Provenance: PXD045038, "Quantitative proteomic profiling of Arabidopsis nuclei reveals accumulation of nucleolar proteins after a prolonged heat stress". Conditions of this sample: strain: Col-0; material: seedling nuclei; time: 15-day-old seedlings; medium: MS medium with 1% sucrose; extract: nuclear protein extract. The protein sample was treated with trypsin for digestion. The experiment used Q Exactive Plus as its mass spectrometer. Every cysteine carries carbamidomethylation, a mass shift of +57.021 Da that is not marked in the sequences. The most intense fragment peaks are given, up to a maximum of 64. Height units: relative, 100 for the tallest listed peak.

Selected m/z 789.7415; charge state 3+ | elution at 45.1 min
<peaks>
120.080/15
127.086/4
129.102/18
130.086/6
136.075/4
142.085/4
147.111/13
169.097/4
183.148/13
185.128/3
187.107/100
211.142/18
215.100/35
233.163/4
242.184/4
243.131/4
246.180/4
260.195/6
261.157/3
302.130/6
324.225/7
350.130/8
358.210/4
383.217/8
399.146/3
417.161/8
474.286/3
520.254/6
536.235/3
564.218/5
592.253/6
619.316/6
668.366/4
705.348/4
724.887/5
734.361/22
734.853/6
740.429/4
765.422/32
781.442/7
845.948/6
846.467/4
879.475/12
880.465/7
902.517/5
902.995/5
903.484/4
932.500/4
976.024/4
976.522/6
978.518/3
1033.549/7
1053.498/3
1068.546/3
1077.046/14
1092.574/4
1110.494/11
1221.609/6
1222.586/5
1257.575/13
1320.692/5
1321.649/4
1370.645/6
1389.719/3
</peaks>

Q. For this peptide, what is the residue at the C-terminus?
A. Lysine, symbol K.

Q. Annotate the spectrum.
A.
147.111: y1 +K
246.180: y2 +V
474.286: y4 +EV
668.366: y6 +GH
765.422: y7 +P
383.217: y7++
879.475: y8 +N
978.518: y9 +V
1092.574: y10 +N
1221.609: y11 +E
1320.692: y12 +V
724.887: y13++ +K
781.442: y14++ +I
845.948: y15++ +E
902.517: y16++ +L
976.024: y17++ +F
1033.549: y18++ +D
1077.046: y19++ +S
215.100: b2 +DV
302.130: b3 +S
417.161: b4 +D
564.218: b5 +F
129.102: y1-H2O
130.086: y1-NH3
1068.546: y19-NH3++
399.146: b4-H2O
187.107: a2
233.163: internal-FL-CO
242.184: internal-IK
243.131: internal-LE
261.157: internal-FL
350.130: internal-SDF
619.316: internal-PGHEVV
120.080: Imm-F
976.522: y17++ 13C

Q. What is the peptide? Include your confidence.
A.
- DVSDFLEIKVENVNPGHEVVK	firm, 99%

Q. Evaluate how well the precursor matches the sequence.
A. Theory gives m/z 789.7445; the error is then -3.8 ppm.

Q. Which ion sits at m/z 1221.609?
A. m/z 1221.609 is assigned as y11, that is, the last 11 residues (ENVNPGHEVVK), charge 1+.

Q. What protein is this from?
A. Probable sucrose-phosphatase 2 (SPP2, Q9SJ66), residues 269 to 289.